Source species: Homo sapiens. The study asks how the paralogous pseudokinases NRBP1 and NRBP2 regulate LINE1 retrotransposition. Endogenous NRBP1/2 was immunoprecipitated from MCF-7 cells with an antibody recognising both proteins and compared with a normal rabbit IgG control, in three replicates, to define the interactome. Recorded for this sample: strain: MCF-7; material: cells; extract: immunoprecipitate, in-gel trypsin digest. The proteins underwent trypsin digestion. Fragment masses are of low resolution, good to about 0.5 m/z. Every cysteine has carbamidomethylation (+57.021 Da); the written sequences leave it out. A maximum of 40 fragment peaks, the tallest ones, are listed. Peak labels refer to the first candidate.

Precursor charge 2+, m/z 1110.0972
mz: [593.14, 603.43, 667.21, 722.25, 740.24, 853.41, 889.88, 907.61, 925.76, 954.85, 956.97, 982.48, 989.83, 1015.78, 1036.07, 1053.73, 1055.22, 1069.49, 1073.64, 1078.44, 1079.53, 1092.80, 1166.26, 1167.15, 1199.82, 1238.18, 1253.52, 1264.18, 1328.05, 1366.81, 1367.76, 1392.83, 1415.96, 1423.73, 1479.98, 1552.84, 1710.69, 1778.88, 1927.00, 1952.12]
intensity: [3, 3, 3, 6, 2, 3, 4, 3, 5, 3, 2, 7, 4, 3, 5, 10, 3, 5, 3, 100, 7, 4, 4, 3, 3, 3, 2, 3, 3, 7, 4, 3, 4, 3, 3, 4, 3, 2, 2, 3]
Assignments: 1053.73 [y8 or b9]; 982.48 [b8]; 1366.81 [y11]; 722.25 [b6-H2O]; 1552.84 [b13]; 1367.76 [y11 iso1]; 667.21 [y5]; 1423.73 [b12]; 853.41 [b7]; 1479.98 [y12]; 593.14 [b5-H2O]; 907.61 [y7-H2O]; 1952.12 [y16]; 1778.88 [b15]; 740.24 [b6]
Top hit: [Delta:H(2)C(2)]-LQLETEIEALKEELLFM[Oxidation]K
How sure: probable, 85%
Also possible: none of these [unlikely, 15%]
Calculated monoisotopic mass: 2218.1807 Da
Precursor mass error: -0.4 ppm
Share of listed intensity explained: 26%
Bond coverage: 7 of 17
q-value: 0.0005
Protein's organism: Homo sapiens